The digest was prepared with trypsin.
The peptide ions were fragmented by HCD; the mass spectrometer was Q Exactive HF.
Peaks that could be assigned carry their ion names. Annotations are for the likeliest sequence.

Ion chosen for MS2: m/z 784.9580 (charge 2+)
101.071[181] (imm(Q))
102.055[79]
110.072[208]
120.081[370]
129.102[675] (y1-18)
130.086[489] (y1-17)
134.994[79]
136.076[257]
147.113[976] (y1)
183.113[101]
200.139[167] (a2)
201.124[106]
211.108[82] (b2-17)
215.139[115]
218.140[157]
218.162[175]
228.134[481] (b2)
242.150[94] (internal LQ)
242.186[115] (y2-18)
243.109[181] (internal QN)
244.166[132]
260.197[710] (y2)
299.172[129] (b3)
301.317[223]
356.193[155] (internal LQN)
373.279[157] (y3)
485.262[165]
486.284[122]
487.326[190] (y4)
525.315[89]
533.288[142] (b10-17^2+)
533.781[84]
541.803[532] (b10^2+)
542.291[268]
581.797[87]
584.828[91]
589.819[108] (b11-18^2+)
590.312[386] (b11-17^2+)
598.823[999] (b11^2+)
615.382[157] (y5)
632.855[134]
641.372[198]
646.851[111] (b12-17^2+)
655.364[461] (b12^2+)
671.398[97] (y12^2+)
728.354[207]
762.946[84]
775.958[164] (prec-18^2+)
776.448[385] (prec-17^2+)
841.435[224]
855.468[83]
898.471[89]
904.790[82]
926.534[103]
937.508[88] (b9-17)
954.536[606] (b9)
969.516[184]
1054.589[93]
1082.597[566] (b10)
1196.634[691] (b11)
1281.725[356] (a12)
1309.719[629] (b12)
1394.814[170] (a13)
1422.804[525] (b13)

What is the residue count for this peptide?
14 residues in total.

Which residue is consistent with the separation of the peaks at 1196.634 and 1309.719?
The match is leucine or isoleucine (L/I): gap 113.085, residue mass 113.084.

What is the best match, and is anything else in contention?
* LNATGRDLLQNLLK 0.99

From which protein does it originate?
Cyclin-dependent kinase 5 (Cdk5, P49615), residues 255 to 268.

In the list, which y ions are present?
y1, y2, y3, y4, y5 and y12.